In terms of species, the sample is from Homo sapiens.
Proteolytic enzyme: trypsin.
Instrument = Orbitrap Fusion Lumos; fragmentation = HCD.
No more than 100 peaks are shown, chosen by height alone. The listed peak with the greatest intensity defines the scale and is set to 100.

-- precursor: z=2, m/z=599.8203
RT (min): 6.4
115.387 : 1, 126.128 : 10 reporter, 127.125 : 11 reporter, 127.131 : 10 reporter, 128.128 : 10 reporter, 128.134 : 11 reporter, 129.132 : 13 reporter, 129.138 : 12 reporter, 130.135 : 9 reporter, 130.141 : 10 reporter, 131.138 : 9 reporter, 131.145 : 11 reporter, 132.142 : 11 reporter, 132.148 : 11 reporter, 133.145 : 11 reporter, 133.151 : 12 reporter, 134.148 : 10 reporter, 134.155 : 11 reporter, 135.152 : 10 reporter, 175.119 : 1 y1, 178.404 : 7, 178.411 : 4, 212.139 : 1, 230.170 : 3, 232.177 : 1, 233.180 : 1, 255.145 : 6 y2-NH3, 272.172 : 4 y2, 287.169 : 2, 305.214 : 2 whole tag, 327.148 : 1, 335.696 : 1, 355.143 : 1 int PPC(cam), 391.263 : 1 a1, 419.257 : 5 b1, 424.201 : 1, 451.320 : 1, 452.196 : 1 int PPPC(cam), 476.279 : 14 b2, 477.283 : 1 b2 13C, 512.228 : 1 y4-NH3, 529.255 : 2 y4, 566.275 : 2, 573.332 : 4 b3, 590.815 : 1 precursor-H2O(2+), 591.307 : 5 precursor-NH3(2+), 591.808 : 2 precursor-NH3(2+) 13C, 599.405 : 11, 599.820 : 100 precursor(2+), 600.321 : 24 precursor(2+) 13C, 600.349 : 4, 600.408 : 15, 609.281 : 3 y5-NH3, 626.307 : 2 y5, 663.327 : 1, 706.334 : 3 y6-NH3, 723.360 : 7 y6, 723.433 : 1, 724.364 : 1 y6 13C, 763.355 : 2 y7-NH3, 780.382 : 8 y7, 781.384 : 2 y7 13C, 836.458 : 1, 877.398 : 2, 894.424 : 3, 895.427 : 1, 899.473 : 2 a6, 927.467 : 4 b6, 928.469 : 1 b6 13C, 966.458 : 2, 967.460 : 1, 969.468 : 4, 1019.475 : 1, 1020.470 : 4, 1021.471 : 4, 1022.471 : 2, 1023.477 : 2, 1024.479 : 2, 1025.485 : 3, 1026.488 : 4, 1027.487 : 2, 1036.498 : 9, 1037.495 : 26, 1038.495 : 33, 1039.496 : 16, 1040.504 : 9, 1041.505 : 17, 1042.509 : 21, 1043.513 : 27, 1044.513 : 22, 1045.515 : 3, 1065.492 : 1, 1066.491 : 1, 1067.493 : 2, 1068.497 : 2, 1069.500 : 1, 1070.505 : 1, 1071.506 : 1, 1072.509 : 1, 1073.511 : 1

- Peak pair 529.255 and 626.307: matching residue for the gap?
  Between the peaks lies a gap of 97.052, matching proline (P), for which the residue mass is 97.053.

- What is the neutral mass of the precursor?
  It is 1197.626 Da, since (m/z − 1.00728) × 2 gives that value.

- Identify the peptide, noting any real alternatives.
  * (tmtpro)-NGPPPC(cam)PR: 0.99

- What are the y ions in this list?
  y1, y2, y4, y5, y6 and y7.

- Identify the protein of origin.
  Host cell factor 1 (HCFC1, P51610), residues 130 to 137.

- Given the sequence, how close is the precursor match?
  The calculated m/z is 599.8197, so the error is +0.9 ppm.

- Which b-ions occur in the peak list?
  b1, b2, b3 and b6.